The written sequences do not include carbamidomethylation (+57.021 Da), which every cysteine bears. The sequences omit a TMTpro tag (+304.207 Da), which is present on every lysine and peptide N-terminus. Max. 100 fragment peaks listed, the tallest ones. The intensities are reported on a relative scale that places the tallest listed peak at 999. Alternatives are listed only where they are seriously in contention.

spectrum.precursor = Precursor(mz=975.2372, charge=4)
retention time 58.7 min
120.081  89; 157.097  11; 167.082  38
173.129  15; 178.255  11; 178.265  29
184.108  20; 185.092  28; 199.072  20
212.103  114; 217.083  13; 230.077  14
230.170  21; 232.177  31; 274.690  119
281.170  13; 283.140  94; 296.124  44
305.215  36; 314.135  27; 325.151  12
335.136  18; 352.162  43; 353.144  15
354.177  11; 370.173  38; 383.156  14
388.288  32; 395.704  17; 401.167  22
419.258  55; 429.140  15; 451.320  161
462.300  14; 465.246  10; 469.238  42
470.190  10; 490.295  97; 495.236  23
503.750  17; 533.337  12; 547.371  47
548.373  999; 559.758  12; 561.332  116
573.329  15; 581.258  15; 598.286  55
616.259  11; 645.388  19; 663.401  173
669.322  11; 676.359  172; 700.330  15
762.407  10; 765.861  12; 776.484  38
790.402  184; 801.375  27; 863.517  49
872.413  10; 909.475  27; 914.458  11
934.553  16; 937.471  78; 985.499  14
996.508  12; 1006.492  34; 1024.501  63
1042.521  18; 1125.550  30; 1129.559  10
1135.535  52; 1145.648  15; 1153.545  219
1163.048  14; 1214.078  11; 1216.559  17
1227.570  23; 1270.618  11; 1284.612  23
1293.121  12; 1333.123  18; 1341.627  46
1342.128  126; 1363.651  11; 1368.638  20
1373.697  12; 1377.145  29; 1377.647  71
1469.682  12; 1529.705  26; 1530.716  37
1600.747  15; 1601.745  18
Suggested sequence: NAADNFSEPSESSGAITARDEIDAPNASLDPK
Probability correct: 0.99
Modifications: only the fixed ones | Error: +0.9 ppm | Matched intensity: 82% | Cleavages seen: 18 of 31 | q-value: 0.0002 | Protein's organism: Mus musculus | Order not fixed by the main ion series: P9-D20, I22-D23, P25-N26
Ion assignments: 120.081 imm(F), 157.097 internal PS-CO, 167.082 internal PS-H2O, 184.108 internal PN-CO, 185.092 internal PS, 199.072 internal SE-H2O, 212.103 internal PN, 217.083 internal SE, 230.077 internal DN, 274.690 y2^2, 283.140 internal APN, 296.124 internal SEP-H2O, 305.215 intact tag, 314.135 internal SEP, 354.177 internal APNA, 370.173 internal PNAS, 401.167 internal SEPS, 419.258 b1, 451.320 y1, 462.300 a2, 490.295 b2, 533.337 a3, 548.373 y2, 561.332 b3, 573.329 y8^2, 598.286 internal PNASLD, 645.388 y3-H2O, 663.401 y3, 676.359 b4, 762.407 a5, 776.484 y4, 790.402 b5, 863.517 y5, 909.475 a6, 934.553 y6, 937.471 b6, 996.508 a7, 1006.492 b7-H2O, 1024.501 b7, 1125.550 a8, 1135.535 b8-H2O, 1145.648 y8, 1153.545 b8, 1163.048 b20^2, 1227.570 b21^2, 1333.123 b23-NH3^2, 1341.627 b23^2, 1342.128 b23^2 isotope, 1368.638 b24-NH3^2, 1377.145 b24^2, 1377.647 b24^2 isotope

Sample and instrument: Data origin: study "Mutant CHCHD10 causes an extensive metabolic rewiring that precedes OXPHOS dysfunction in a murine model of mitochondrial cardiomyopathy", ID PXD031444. Taxon: Mus musculus. Experimental condition: material: heart. Protein digestion was performed with trypsin. Instrument: Orbitrap Fusion Lumos; fragmentation: HCD.